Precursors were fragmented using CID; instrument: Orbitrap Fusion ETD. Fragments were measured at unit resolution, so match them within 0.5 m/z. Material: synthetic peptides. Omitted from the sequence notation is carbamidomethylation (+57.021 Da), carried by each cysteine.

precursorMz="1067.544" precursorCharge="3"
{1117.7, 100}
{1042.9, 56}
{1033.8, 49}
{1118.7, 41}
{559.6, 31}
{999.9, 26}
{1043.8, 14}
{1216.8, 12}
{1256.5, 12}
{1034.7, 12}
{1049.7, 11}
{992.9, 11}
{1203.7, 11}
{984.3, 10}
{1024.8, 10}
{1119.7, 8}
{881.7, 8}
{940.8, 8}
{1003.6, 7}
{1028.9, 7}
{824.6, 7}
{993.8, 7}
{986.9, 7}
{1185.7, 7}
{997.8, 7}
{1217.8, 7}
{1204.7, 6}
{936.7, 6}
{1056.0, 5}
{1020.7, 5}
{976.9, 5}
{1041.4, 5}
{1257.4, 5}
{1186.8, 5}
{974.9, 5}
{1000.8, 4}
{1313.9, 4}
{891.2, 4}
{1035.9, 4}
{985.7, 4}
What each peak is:
| m/z | ion |
|---|---|
| 1117.7 | y10 |
| 1042.9 | b20^2+ |
| 1033.8 | b20-18^2+ |
| 1118.7 | y10 isotope |
| 559.6 | y10^2+ |
| 999.9 | y19^2+ |
| 1216.8 | y11 |
| 992.9 | b19^2+ |
| 1203.7 | b11 |
| 984.3 | b19-18^2+ |
| 824.6 | y7 |
| 1185.7 | b11-18 |
| 1217.8 | y11 isotope |
| 1204.7 | b11 isotope |
| 936.7 | b18^2+ |
| 1020.7 | y9 |
| 1186.8 | b11-18 isotope |
Potential peptides: {"MHATFSAAWSLPGLGQDTLVPPVYTVSQAR": "fairly confident, 90%"}
Chemical formula: C145H222N38O42S
Theoretical neutral mass: 3199.6125 Da
Intensity explained: 70%
Bond coverage: 6 of 29
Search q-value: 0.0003
Measured neutral mass: 3199.610 Da